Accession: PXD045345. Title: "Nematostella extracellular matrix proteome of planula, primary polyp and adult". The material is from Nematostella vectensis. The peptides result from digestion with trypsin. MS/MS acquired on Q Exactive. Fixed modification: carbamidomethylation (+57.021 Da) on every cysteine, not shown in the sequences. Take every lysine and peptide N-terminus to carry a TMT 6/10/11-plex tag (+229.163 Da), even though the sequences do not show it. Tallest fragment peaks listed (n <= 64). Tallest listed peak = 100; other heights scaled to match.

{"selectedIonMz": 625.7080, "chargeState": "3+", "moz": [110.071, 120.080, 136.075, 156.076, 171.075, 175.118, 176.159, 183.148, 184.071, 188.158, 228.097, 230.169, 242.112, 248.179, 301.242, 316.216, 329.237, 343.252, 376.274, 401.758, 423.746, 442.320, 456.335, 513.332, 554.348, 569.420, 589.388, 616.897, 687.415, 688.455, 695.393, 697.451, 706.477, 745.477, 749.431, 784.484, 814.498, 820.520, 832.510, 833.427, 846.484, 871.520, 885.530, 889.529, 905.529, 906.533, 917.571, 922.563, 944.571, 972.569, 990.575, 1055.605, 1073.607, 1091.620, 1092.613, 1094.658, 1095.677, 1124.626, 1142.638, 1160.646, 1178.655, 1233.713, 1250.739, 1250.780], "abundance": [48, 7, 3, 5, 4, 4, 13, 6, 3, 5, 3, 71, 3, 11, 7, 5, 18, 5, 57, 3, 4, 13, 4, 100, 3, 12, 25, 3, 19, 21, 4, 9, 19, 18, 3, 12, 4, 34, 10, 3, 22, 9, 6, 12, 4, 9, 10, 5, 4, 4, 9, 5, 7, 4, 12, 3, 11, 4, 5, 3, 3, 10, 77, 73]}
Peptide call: VIFVGSGTTSAIHK
Confidence: very high, 99%
Close rivals: none in contention
Modifications: only the fixed ones; Calculated monoisotopic mass: 1874.1031 Da; Precursor error: -0.5 ppm; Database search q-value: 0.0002; Protein match: Aminotransferase class V domain-containing protein (NEMVEDRAFT_v1g121164, A7SK32); Location: 92-105; Protein's organism: Nematostella vectensis; Neutral mass: 1874.102 Da
Explained peaks: imm H (110.07), imm F (120.08), whole tag (230.17), a1 (301.24), b1 (329.24), y1 (376.27), b2 (442.32), y2 (513.33), b3 (589.39), b4 (688.46), y4 (697.45), b5 (745.48), y5 (784.48), b6-H2O (814.50), b6 (832.51), b7-H2O (871.52), y6 (885.53), b7 (889.53), b8-H2O (972.57), b8 (990.58), b9-H2O (1073.61), b9 (1091.62), b10-H2O (1160.65), b10 (1178.66)